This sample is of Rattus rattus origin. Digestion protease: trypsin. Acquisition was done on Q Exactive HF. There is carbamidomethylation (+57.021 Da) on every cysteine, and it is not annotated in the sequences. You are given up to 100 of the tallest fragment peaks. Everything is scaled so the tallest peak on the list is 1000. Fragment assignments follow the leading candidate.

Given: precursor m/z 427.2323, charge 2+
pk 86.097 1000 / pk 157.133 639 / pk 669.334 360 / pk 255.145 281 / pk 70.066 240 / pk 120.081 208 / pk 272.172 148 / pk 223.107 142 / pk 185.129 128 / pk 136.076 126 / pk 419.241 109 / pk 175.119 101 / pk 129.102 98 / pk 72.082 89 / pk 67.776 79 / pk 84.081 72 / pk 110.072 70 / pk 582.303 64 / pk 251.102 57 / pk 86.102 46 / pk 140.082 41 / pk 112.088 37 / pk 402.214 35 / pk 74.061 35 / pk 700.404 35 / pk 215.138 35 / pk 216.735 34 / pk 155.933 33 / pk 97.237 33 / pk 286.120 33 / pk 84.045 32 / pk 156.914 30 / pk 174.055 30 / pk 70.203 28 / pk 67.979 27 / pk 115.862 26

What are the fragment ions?
175.12 y1 +R | 272.17 y2 +P | 419.24 y3 +F | 669.33 y5 +SY | 185.13 b2 +AL | 255.15 y2-NH3 | 402.21 y3-NH3 | 157.13 a2 | 223.11 int. SY-CO | 251.10 int. SY | 70.07 P immonium | 86.10 L/I immonium | 112.09 R-NH3 immonium | 120.08 F immonium | 136.08 Y immonium

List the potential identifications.
ALSYFPR
Probability correct: 95%

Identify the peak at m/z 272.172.
m/z 272.172 is assigned as y2, that is, the last 2 residues (PR), charge 1+.

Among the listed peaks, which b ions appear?
b2.

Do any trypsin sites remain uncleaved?
Zero.